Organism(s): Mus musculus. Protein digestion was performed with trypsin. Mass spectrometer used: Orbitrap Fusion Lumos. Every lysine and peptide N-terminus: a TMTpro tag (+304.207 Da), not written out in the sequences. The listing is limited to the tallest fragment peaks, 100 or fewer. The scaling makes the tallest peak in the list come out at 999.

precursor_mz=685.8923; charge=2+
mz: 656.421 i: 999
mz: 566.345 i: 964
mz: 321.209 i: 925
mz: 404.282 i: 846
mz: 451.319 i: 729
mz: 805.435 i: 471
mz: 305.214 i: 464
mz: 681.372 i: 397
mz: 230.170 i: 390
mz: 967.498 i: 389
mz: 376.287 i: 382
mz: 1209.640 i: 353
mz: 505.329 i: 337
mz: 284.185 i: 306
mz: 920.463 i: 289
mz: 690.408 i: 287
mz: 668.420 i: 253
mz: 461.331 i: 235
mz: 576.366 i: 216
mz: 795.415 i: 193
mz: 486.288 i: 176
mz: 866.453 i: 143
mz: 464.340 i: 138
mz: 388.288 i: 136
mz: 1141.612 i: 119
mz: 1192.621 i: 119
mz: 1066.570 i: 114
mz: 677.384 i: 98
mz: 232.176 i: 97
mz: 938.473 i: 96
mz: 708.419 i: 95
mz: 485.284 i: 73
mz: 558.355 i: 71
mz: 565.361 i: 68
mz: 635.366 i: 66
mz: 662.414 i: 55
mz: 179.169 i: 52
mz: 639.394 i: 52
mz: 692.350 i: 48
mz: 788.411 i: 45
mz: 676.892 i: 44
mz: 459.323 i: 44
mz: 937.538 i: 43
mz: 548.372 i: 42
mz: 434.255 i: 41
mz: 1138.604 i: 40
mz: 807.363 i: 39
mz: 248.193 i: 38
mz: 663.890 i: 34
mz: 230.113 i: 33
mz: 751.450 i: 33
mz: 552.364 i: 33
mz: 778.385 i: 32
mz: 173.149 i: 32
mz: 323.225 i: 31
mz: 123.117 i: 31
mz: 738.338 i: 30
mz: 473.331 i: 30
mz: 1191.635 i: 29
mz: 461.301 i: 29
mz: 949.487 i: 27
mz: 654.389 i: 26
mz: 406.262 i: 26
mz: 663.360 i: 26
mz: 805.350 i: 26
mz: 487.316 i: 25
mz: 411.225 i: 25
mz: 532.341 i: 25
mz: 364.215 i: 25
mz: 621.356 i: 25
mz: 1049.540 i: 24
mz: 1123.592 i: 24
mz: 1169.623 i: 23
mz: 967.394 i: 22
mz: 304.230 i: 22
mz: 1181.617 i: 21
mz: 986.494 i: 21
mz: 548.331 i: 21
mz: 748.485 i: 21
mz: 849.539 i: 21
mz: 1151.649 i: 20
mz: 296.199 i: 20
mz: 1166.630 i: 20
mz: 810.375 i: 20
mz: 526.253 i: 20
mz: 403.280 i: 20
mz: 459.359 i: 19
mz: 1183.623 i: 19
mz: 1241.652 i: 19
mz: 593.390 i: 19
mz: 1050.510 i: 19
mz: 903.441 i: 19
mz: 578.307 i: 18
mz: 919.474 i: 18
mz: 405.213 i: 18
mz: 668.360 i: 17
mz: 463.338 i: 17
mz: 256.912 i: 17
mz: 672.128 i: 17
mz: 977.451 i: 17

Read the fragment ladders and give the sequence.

Taking the precursor at m/z 685.8923 with its charge of 2+, we get a neutral mass of 1369.770 Da.

y ladder, starting at 19.018 for water plus a proton, read from the C-terminus:
y1 451.319: +432.301 = K(+304.21)
y2 566.345: +115.026 = D
y3 681.372: +115.027 = perhaps D
y4 795.415: +114.043 = N
y5 866.453: +71.038 = A
y6 967.498: +101.045 = T
MH+ minus the last y ion: 403.28 = V with the terminal +304.21

Reading the b ions from the N-terminus, with a proton (1.007) as the start:
b1 404.282: +403.275 = V with the terminal +304.21
b2 505.329: +101.047 = T
b3 576.366: +71.037 = A
b4 690.408: +114.042 = N
b5 805.435: +115.027 = perhaps D
b6 920.463: +115.028 = D
Whole peptide (MH+, less water) minus the last b ion: 432.30 = K(+304.21)

So far the sequence reads VTAN(115.027 Da)DK, with masses in place of the unread parts.

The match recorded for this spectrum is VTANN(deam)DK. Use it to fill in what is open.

Gap 115.027 -> N(deam) (115.027)
Peptide mass: 1369.770 Da (calculated).

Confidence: near certain, 99%
Peaks accounted for: 451.32 [y1]; 566.35 [y2]; 681.37 [y3]; 795.42 [y4]; 866.45 [y5]; 967.50 [y6]; 404.28 [b1]; 505.33 [b2]; 576.37 [b3]; 690.41 [b4]; 805.44 [b5]; 920.46 [b6]; 548.33 [y2-H2O]; 663.36 [y3-H2O]; 778.39 [y4-NH3]; 949.49 [y6-H2O]; 487.32 [b2-H2O]; 558.36 [b3-H2O]; 788.41 [b5-NH3]; 903.44 [b6-NH3]; 376.29 [a1]; 548.37 [a3]; 662.41 [a4]; 676.89 [precursor-H2O²⁺]; 677.38 [precursor-NH3²⁺]; 305.21 [tag ion]